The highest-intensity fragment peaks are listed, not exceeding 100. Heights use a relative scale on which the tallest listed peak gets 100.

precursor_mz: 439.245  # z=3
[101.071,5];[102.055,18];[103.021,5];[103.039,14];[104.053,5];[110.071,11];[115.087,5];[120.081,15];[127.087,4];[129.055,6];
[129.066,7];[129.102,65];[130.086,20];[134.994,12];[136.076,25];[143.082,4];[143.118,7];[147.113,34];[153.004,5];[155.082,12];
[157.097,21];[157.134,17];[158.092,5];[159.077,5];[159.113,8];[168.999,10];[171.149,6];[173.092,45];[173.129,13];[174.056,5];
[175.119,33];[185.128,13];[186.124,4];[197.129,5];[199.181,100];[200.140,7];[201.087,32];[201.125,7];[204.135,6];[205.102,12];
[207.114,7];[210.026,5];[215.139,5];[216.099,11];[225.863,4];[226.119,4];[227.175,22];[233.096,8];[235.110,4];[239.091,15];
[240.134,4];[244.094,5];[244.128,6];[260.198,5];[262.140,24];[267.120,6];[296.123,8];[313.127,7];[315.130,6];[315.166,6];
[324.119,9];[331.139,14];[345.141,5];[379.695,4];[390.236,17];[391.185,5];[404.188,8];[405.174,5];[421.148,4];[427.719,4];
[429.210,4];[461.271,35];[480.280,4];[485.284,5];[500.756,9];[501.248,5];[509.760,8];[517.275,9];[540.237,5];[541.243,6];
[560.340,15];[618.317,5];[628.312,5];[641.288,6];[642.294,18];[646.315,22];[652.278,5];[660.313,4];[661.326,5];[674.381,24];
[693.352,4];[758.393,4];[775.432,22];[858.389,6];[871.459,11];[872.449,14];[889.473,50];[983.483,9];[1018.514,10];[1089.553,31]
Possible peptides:
1. IIAENTNVAKDK, near certain
Chemical formula: C56H98N16O20
Intensity explained: 46%
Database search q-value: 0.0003
Protein match: Polyamine N-acetyltransferase 1 (PAA1, Q12447)
Taxon: Saccharomyces cerevisiae
Assignments: 199.18 a2; 129.10 y1-H2O; 889.47 y8; 461.27 y4; 147.11 y1; 1089.55 y10; 674.38 y6; 262.14 y2; 775.43 y7; 227.18 b2; 130.09 y1-NH3; 102.06 E immonium; 390.24 y3; 560.34 y5; 872.45 y8-NH3; 871.46 y8-H2O; 1018.51 y9; 500.76 y9-H2O^2+; 509.76 y9^2+; 315.17 internal-TNV; 244.13 y2-H2O; 315.13 internal-AEN; 501.25 y9-NH3^2+; 345.14 internal-ENT; 429.21 internal-NTNV

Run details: The study's record names Chlamydomonas reinhardtii and Saccharomyces cerevisiae. Experimental condition: material: cell lysate; medium: full medium with 2% glucose; extract: GFP-Trap co-immunoprecipitation, on-bead tryptic digest. Proteins were cut into peptides with trypsin. The mass spectrometer was Q Exactive HF. Fragment peaks have been charge-reduced to 1+ wherever their charge could be determined.